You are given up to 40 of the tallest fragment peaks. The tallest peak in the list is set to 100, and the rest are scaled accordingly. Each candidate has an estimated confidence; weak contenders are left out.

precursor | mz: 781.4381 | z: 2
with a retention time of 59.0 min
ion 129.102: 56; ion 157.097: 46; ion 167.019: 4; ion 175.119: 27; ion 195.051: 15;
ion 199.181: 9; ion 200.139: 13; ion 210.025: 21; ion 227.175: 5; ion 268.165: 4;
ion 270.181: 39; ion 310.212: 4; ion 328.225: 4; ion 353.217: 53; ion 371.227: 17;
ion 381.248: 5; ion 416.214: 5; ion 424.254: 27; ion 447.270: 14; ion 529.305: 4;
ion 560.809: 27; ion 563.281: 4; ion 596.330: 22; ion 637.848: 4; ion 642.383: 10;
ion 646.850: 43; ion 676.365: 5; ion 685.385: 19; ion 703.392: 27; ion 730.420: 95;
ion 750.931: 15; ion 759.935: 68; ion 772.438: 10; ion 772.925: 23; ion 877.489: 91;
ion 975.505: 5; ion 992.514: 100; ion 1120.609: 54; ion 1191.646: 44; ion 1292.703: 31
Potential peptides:
- [+43.0058]-ILTAKDFPSVGSKR (confidence 45%)
- [+43.0058]-LLTAKDFPSVGSKR (confidence 45%)
Mass alone cannot separate the I and L versions.
Ions assigned under the best match:
  129.102 a1
  157.097 b1
  175.119 y1
  200.139 int AK
  270.181 b2
  353.217 b3-18
  371.227 b3
  416.214 int TAKD
  424.254 b4-18
  447.270 y4
  529.305 y5-17
  560.809 y10(2+)
  596.330 y11(2+)
  637.848 y12-18(2+)
  646.850 y12(2+)
  685.385 b6
  703.392 y13(2+)
  730.420 y7
  772.438 precursor-18(2+)
  772.925 precursor-17(2+)
  877.489 y8
  992.514 y9
  1120.609 y10
  1191.646 y11
  1292.703 y12

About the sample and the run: The sample is from Arabidopsis thaliana. In vitro ubiquitylation reactions stopped with urea, reduced and alkylated (or not), trypsin digested, desalted; C18 nano-LC 120 min gradient on Q Exactive Plus, Top10 DDA HCD; GG/LRGG remnant search. Enzyme used for proteolysis: trypsin. The instrument in this experiment was Q Exactive Plus.